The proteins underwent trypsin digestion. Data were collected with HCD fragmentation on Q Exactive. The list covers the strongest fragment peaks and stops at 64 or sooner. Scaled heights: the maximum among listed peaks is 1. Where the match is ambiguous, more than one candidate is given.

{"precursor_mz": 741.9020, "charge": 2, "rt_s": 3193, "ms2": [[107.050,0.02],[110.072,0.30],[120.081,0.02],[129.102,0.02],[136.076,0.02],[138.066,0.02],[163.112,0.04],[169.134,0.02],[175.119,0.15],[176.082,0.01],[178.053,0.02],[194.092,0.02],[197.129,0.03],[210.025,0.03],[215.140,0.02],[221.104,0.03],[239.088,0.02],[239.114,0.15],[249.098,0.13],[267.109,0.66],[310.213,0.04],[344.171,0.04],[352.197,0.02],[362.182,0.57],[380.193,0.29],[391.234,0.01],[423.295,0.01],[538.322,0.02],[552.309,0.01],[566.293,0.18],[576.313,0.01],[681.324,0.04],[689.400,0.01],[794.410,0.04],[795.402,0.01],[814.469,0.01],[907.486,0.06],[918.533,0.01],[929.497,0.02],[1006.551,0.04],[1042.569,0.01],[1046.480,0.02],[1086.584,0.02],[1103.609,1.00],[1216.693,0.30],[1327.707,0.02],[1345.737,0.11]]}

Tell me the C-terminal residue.
Arginine [R].

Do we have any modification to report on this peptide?
None.

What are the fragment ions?
175.119 → y1
566.293 → y4
681.324 → y5
794.410 → y6
907.486 → y7
1006.551 → y8
1103.609 → y9
552.309 → y9^2
1216.693 → y10
1345.737 → y11
267.109 → b2
380.193 → b3
576.313 → b5
689.400 → b6
1086.584 → y9-NH3
249.098 → b2-H2O
362.182 → b3-H2O
239.114 → a2
352.197 → a3
169.134 → int PV-CO
197.129 → int PV
310.213 → int IPV
423.295 → int IPVL
538.322 → int PVLLD
110.072 → Imm-H
136.076 → Imm-Y

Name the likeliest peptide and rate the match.
HEIPVLLDLYDR, probability 0.99

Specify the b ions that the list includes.
b2, b3, b5 and b6.

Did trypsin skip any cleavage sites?
It has none.

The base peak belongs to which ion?
The signal at m/z 1103.609 corresponds to y9, namely the last 9 residues (PVLLDLYDR), charge 1+.